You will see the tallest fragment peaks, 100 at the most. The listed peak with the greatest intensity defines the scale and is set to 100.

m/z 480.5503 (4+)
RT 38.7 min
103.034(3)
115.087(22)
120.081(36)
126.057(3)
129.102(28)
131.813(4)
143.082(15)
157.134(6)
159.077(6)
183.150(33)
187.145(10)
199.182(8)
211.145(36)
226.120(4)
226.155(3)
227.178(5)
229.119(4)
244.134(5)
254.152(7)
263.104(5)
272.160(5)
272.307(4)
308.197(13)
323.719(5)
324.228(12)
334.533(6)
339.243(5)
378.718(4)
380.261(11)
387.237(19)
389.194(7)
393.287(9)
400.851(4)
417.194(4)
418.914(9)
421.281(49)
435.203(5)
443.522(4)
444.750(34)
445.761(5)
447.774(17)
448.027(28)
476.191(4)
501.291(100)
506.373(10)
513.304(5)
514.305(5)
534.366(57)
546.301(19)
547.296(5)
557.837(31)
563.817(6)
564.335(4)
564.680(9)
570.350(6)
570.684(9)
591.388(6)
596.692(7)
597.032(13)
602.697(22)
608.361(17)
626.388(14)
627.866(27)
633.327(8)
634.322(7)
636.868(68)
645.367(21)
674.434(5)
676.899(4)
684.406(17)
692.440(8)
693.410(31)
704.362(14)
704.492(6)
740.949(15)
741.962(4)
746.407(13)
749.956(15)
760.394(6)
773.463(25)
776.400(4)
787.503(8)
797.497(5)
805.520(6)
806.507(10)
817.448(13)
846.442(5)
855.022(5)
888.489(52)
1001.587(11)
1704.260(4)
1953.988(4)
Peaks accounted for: 546.301 (y4), 645.367 (y5), 773.463 (y6), 387.237 (y6++), 888.489 (y7), 444.750 (y7++), 501.291 (y8++), 334.533 (y8+++), 557.837 (y9++), 608.361 (y10++), 636.868 (y11++), 693.410 (y12++), 749.956 (y13++), 855.022 (y15++), 570.350 (y15+++), 602.697 (y16+++), 211.145 (b2), 308.197 (b3), 421.281 (b4), 534.366 (b5), 805.520 (b8), 129.102 (y1-H2O), 627.866 (y11-H2O++), 684.406 (y12-H2O++), 740.949 (y13-H2O++), 797.497 (y14-H2O++), 787.503 (b8-H2O), 183.150 (a2), 393.287 (a4), 506.373 (a5), 159.077 (int(GT)), 199.182 (int(LI-CO)), 227.178 (int(LI)), 229.119 (int(LD)), 254.152 (int(LGT-H2O)), 272.160 (int(LGT)), 324.228 (int(PLI)), 591.388 (int(PPLILG)), 570.684 (y15+++ M+1)
ID: IPPLILGTILDKVNERK (confidence 99%)
Modified residues: none
Elemental formula: C88H155N23O24
Explained intensity: 66%
From protein: Proteasome-activating nucleotidase (pan, Q6LWR0)
Taxon: Methanococcus maripaludis

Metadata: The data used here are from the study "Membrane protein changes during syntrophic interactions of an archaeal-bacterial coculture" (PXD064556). The study's record names Nitratidesulfovibrio vulgaris str. Hildenborough and Methanococcus maripaludis S2. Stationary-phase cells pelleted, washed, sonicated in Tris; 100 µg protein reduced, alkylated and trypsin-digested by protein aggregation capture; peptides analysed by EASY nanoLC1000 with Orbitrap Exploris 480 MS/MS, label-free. Conditions of this sample: treatment: monoculture; material: whole cells; medium: CCMA medium, anaerobic, 37 °C; time: stationary phase. Cleaved with trypsin. Mass spectrometer Orbitrap Exploris 480, fragmentation HCD.